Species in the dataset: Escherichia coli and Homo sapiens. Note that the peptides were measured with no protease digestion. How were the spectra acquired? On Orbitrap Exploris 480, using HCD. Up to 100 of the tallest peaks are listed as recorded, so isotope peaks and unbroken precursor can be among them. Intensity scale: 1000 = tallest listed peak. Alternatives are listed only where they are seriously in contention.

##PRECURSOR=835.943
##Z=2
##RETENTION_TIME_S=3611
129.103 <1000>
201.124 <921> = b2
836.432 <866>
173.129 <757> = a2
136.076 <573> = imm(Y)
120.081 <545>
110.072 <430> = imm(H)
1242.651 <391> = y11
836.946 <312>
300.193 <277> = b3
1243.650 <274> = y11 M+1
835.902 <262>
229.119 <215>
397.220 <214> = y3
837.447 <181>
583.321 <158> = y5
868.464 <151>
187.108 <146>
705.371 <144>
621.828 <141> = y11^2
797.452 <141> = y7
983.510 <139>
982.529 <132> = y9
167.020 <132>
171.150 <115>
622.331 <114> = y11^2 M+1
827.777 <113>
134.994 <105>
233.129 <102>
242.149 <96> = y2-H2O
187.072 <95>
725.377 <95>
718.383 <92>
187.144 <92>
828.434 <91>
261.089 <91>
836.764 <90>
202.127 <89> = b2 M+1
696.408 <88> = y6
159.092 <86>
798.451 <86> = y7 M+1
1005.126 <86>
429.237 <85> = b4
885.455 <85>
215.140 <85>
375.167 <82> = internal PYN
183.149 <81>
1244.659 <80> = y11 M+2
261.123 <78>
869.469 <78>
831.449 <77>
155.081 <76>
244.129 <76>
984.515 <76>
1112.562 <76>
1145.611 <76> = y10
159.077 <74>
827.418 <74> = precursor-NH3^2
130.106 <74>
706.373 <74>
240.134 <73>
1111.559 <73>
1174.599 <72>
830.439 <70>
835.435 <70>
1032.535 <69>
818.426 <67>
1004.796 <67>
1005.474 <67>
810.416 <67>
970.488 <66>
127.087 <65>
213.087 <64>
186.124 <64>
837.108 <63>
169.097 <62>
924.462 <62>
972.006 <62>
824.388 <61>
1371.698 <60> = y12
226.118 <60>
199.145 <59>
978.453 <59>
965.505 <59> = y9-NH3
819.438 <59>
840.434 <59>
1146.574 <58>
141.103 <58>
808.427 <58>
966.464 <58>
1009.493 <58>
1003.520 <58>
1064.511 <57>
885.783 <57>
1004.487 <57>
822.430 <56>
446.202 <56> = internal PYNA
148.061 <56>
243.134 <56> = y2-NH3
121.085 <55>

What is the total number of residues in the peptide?
15 residues long.

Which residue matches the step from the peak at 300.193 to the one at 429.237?
Here the gap is 129.044, a match for glutamate (E) with its residue mass of 129.043.

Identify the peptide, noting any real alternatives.
  TVVEPYNATLSVHQL - near certain

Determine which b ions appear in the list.
b2, b3 and b4.

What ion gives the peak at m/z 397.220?
m/z 397.220 corresponds to y3, i.e. the last 3 residues (HQL), charge 1+.

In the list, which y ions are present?
y3, y5, y6, y7, y9, y10, y11 and y12.

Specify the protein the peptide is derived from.
Tubulin beta-4A chain (TUBB4A, P04350, Homo sapiens), residues 178 to 192 (not unique: other genes encoding it, 7).